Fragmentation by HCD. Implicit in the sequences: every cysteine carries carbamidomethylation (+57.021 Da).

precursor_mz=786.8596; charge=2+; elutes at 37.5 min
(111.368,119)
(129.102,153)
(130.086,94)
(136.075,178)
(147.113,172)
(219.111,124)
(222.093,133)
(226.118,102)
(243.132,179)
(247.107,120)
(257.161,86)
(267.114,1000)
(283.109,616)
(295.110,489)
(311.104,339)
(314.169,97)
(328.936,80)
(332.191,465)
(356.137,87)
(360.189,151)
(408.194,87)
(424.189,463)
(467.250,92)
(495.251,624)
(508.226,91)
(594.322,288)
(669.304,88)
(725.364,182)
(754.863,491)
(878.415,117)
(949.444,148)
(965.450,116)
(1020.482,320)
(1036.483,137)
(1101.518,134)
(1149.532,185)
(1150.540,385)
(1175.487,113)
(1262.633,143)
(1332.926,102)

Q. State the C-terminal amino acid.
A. Lysine [K].

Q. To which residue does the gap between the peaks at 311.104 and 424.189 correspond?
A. The spacing of 113.085 matches leucine or isoleucine (L/I), whose residue mass is 113.084.

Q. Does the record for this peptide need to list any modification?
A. Yes. Reportable: oxidation on M1.

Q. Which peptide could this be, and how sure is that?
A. M[Oxidation]YIEASHMVYGQK
Estimated confidence: secure, 99%

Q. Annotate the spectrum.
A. y1-H2O+ at 129.10 | y1-NH3+ at 130.09 | Imm-Y at 136.08 | y1+ at 147.11 | int. IE at 243.13 | b2-CH4SO+ at 247.11 | y2-H2O+ at 257.16 | a2+ at 283.11 | b2+ at 311.10 | int. IEA at 314.17 | y3+ at 332.19 | int. SHM at 356.14 | b3-CH4SO+ at 360.19 | b3+ at 424.19 | y4+ at 495.25 | y5+ at 594.32 | y6+ at 725.36 | parent-CH4SO++ at 754.86 | y8+ at 949.44 | y9+ at 1020.48 | y10+ at 1149.53 | y11+ at 1262.63

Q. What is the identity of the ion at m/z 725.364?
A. That peak, m/z 725.364, is y6+: the last 6 residues (MVYGQK), charge 1+.

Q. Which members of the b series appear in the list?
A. b2 and b3.

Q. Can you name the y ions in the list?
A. y1, y3, y4, y5, y6, y8, y9, y10 and y11.